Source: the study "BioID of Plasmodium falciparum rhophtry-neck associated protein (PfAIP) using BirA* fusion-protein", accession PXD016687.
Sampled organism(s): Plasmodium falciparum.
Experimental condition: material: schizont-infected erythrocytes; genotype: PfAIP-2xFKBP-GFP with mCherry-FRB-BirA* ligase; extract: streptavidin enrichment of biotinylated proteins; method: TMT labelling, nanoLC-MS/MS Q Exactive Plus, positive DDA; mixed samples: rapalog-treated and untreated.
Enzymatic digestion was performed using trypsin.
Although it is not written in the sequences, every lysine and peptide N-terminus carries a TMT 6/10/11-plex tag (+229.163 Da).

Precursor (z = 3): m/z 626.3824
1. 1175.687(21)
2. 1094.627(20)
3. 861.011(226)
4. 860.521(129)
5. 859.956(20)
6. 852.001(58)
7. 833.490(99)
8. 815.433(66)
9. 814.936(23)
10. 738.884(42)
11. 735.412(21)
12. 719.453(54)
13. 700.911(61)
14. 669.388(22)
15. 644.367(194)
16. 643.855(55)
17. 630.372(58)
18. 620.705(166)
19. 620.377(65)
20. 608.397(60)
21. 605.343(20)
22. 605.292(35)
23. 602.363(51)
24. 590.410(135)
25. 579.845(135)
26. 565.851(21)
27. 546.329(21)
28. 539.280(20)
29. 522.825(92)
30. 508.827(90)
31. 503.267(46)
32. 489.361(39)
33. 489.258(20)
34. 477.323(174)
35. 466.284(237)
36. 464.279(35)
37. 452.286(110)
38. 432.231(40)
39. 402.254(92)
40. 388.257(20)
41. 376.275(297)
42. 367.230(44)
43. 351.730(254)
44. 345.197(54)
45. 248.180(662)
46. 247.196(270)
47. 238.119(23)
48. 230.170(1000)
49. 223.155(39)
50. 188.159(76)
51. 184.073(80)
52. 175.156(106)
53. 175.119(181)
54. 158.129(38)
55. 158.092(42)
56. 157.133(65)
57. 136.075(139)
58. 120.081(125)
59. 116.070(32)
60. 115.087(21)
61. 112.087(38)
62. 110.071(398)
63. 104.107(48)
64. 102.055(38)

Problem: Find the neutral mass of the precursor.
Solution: Subtract 1.00728 from the m/z and multiply the result by 3: 1876.125 Da.

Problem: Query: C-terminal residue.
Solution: K, that is, lysine.

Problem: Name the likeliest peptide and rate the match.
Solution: KDTQLNELTK (near certain, 99%)

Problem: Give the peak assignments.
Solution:
  230.170 whole tag
  376.275 y1
  351.730 b2(2+)
  466.284 b4(2+)
  644.367 b7(2+)
  477.323 y2
  620.705 precursor-17(3+)
  579.845 b6(2+)
  590.410 y3
  833.490 y5
  402.254 b3(2+)
  522.825 b5(2+)
  620.377 precursor-18(3+)
  700.911 b8(2+)
  719.453 y4
  102.055 imm E
  1175.687 y8

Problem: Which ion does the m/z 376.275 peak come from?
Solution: Peak at m/z 376.275, assigned y1: the last residue (K), charge 1+.